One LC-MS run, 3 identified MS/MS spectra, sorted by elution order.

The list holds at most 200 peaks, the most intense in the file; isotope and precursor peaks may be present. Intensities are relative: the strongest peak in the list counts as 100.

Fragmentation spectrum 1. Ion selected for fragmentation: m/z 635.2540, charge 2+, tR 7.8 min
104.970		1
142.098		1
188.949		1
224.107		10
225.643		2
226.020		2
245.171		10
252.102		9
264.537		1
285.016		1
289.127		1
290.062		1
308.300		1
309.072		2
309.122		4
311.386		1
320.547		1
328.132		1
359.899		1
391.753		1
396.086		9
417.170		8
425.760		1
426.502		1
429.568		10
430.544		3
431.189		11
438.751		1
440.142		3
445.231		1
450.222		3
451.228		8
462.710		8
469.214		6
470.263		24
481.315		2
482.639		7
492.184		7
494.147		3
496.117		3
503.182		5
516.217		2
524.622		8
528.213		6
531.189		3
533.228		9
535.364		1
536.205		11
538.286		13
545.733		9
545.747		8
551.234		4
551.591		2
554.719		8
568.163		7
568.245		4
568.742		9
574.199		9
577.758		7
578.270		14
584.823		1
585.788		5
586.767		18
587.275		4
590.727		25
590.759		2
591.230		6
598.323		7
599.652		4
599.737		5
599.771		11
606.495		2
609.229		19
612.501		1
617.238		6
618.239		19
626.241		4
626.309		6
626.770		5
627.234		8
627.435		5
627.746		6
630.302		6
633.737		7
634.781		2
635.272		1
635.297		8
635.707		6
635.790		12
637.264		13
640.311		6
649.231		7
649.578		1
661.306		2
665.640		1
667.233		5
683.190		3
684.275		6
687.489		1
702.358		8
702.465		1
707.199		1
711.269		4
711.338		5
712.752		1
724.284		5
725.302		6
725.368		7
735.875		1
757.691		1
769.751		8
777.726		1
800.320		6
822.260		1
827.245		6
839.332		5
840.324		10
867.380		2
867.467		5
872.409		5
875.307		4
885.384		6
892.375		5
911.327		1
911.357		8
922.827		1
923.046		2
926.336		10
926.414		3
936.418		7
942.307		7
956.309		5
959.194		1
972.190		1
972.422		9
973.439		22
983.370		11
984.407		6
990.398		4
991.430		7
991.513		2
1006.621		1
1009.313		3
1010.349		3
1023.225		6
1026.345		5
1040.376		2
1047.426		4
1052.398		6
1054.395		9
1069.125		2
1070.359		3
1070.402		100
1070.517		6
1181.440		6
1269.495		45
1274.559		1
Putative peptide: AQSGSDSS(ph)PEPK (good)
Peak assignments: 431.19 b5, 470.26 y4, 492.18 y9 2+, 528.21 b6-H2O, 590.73 y11-H2O 2+, 591.23 y11-H2O 2+ 13C, 599.74 y11 2+, 626.24 precursor-H2O 2+, 626.31 y6-H3PO4, 637.26 y5, 724.28 y6, 839.33 y7, 885.38 y9-H3PO4, 926.34 y8, 972.42 y10-H3PO4, 983.37 y9, 1009.31 b10-NH3, 1026.35 b10, 1052.40 y10-H2O, 1070.40 y10, 1181.44 y11-NH3, 1269.50 precursor

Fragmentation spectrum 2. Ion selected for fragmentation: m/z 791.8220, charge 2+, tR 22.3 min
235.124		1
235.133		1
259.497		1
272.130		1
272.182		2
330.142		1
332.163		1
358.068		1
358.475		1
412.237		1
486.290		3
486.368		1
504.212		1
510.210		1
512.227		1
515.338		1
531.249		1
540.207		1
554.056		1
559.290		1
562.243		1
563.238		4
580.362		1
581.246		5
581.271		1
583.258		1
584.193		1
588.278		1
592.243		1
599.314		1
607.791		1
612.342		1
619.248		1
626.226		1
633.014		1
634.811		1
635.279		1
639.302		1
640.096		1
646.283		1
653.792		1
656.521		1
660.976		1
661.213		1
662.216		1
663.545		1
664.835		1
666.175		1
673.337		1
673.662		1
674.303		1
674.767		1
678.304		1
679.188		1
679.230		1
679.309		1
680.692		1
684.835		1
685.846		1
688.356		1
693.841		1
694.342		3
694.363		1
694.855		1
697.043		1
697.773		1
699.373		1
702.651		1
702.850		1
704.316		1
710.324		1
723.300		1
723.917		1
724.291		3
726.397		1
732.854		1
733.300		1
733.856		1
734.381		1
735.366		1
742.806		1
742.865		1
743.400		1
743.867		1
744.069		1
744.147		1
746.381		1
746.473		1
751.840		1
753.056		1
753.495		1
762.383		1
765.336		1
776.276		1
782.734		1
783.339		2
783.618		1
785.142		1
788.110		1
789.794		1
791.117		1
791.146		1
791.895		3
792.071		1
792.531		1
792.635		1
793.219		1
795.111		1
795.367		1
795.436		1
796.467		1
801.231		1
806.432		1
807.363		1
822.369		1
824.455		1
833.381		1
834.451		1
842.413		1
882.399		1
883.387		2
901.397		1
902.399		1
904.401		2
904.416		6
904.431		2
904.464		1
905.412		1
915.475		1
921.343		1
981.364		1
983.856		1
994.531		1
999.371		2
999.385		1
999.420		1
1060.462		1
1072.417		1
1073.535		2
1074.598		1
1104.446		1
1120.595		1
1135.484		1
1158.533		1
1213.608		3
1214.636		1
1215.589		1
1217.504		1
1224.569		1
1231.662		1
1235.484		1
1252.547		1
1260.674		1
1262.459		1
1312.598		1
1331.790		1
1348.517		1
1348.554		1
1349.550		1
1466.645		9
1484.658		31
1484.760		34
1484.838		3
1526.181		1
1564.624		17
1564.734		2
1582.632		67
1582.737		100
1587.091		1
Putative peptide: HPNYS(ph)PPGS(ph)PIEK (good)
Peak assignments: 486.29 y4, 512.23 b4, 581.25 b5-H3PO4, 612.34 y6-H3PO4, 635.28 y5-H2O, 661.21 b5-H2O, 662.22 b5-H2O 13C, 674.30 y12-H3PO4 2+, 674.77 y11 2+, 678.30 b6-H3PO4, 679.23 b5, 679.31 b6-H3PO4 13C, 710.32 y6, 723.30 y12 2+, 776.28 b6, 806.43 y8-H3PO4, 807.36 y7, 904.42 y8, 905.41 y8 13C, 999.37 b9-H3PO4, 1348.52 y11, 1582.63 precursor

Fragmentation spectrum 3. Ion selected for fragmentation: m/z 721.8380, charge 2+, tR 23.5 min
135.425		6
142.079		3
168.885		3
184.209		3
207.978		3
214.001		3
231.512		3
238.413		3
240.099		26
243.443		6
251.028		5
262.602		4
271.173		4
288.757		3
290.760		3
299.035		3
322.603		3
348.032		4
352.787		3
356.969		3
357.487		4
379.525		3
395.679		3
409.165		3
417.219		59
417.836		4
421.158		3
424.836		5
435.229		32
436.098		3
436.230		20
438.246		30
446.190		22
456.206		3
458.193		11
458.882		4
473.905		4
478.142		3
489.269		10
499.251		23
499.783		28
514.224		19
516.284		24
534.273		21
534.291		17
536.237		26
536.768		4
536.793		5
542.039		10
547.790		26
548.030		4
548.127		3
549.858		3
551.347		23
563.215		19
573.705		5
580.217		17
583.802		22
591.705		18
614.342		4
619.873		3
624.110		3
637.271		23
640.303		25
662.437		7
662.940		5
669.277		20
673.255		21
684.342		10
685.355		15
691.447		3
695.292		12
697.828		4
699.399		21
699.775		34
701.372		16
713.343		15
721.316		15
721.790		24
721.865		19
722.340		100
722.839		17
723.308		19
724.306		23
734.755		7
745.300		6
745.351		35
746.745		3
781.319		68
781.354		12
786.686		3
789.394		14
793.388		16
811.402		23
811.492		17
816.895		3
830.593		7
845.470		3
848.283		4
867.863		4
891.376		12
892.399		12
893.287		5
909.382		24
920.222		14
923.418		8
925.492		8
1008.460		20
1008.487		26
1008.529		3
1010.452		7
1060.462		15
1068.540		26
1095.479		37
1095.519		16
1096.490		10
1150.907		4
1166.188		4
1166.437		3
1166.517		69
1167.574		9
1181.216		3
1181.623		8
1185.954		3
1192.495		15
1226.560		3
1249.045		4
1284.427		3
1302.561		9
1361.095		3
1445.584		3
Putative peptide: YIASVQGSTPS(ph)PR (good)
Peak assignments: 417.22 b4-H2O, 421.16 y3-H2O, 435.23 b4, 436.23 b4 13C, 438.25 y4-H3PO4, 446.19 y8-H2O 2+, 499.25 y10-H3PO4 2+, 516.28 b5-H2O, 534.29 b5, 637.27 y5, 640.30 y12 2+, 701.37 b7-H2O, 724.31 y6, 781.32 y7, 811.40 y8-H3PO4, 891.38 y8-H2O, 909.38 y8, 1008.46 y9, 1068.54 y11-H3PO4, 1095.48 y10, 1096.49 y10 13C, 1166.52 y11, 1181.62 y12-H3PO4

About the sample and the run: Material from Homo sapiens was analysed. HEK293T cells expressing GFP-fused SRC kinase domain variants were compared with GFP-only control cells. Phosphopeptides were enriched and analysed by phosphoproteomics to study the effects of the variants. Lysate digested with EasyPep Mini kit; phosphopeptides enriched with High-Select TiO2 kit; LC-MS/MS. The sample: strain: HEK293T; material: cell lysate; extract: TiO2 phosphopeptide enrichment; genotype: GFP only (control). Digestion was done with trypsin.